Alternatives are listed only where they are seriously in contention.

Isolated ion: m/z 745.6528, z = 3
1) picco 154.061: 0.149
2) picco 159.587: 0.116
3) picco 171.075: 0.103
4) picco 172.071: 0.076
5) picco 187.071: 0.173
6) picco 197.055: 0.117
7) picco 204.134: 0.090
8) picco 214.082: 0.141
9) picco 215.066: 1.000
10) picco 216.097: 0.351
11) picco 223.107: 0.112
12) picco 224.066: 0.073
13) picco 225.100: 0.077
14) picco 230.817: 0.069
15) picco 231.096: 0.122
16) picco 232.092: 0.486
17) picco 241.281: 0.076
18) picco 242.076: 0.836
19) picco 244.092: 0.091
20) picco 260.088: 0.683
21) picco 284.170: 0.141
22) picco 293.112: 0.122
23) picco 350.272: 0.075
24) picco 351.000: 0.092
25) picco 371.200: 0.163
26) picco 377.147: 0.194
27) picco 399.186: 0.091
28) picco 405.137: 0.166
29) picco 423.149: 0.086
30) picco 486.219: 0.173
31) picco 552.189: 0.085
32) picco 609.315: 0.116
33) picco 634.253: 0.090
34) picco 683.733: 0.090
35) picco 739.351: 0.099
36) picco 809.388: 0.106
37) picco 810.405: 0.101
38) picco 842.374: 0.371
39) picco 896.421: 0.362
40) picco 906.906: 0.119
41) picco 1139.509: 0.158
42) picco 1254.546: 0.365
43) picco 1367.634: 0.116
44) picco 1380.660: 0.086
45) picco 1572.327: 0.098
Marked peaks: 242.08 is b_2-H2O+, 260.09 is b_2+, 232.09 is a_2+, 842.37 is y_15++, 1254.55 is y_11+, 896.42 is y_8+, 216.10 is int SQ, 405.14 is b_3-H2O+, 371.20 is y_3+, 1139.51 is y_10+, 284.17 is y_2+, 293.11 is int YE, 231.10 is int ET, 906.91 is y_16++, 609.32 is y_5+, 1367.63 is y_12+, 809.39 is y_7+, 739.35 is y_13-H2O++, 244.09 is int DQ, 423.15 is b_3+, 552.19 is b_4+, 225.10 is int HS
Hits:
  [Carbamidomethyl]-DSYETSQLDDQSAETHSHK 65%
  D[Carbamidomethyl]SYETSQLDDQSAETHSHK 5%
The site of the modification is ambiguous.

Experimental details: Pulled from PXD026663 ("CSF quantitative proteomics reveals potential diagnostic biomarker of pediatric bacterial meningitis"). The sample derives from Homo sapiens. Recorded for this sample: material: cerebrospinal fluid. Proteins were digested with trypsin. Instrument used: Q Exactive. These are deconvoluted peaks, so an ion of higher charge, the precursor included, can appear at its 1+ m/z.